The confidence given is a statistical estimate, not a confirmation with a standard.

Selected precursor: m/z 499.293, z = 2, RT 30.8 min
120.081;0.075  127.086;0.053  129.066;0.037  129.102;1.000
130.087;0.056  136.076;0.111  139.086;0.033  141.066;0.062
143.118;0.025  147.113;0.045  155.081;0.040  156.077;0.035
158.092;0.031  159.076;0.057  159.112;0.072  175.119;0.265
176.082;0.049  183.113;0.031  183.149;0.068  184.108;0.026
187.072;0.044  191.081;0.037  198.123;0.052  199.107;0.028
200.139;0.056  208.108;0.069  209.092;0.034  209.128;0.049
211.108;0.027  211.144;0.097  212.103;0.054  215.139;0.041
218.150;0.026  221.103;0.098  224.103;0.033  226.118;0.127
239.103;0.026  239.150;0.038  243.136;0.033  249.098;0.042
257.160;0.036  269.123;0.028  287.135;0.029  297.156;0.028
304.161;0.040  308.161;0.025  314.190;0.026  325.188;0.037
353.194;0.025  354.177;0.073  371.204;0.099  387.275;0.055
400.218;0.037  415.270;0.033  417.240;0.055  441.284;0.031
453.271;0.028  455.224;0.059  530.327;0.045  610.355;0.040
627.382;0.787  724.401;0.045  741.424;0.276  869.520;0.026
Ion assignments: 129.066 = b2, 158.092 = y1-NH3, 175.119 = y1, 183.149 = internal-PL-CO, 184.108 = internal-NP-CO, 200.139 = internal-AK, 211.144 = internal-PL, 212.103 = internal-NP, 215.139 = internal-IE-CO, 226.118 = b5-NH3++, 239.150 = b3-H2O, 243.136 = internal-IE, 257.160 = b3, 287.135 = y2-NH3, 304.161 = y2, 325.188 = internal-NPL, 353.194 = b4-H2O, 354.177 = b4-NH3, 371.204 = b4, 400.218 = y3-NH3, 453.271 = internal-PLIE, 530.327 = y4, 610.355 = y5-NH3, 627.382 = y5, 724.401 = y6-NH3, 741.424 = y6, 869.520 = y7
Ranked matches:
#1 GAKNPLIER (confidence 0.99)
Chemical formula: C43H76N14O13
Matched intensity: 48%
Backbone bonds with an ion: 6 of 8
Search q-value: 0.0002
Order not shown by the fragments: G1-A2

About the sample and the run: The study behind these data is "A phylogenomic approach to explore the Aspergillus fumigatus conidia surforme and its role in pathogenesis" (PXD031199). The sample: material: conidial surface peptides (trypsin shaving); medium: potato dextrose agar. Digest: trypsin. The data come from Q Exactive HF.